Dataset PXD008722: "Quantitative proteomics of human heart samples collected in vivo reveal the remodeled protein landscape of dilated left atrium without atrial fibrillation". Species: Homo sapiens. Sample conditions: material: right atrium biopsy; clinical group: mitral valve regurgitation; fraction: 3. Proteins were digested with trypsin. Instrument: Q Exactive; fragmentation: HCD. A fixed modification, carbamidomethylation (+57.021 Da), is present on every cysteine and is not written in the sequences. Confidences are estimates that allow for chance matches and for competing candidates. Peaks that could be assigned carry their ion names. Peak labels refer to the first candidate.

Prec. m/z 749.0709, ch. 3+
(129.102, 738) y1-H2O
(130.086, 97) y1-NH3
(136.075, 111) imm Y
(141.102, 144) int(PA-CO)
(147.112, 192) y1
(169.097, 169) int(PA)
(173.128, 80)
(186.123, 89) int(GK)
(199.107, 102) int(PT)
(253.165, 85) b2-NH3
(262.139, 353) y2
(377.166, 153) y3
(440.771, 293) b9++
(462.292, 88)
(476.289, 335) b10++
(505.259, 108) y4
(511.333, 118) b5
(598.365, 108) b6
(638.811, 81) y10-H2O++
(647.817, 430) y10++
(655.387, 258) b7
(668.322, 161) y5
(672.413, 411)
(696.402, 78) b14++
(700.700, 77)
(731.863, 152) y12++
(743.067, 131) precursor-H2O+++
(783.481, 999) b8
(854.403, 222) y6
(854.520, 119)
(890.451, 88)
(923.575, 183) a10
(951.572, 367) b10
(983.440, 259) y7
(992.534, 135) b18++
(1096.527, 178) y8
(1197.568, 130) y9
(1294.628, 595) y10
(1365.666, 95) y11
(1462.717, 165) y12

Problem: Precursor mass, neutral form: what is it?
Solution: It is 2244.191 Da, since (m/z − 1.00728) × 3 gives that value.

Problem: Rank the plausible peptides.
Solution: LRAGISGKPAPTIEWYKDDK
Certainty: 99%
Alternative assignments: -

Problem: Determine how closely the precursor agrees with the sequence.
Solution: The calculated m/z is 749.0707, so the error is +0.3 ppm.

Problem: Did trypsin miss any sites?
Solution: Yes; the enzyme missed 2, after R2 and K17.

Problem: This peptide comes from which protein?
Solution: Titin (TTN, Q8WZ42), residues 27819 to 27838.

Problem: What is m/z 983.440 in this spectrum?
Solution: m/z: 983.440 | Ion: y7 | Description: the last 7 residues (EWYKDDK), charge 1+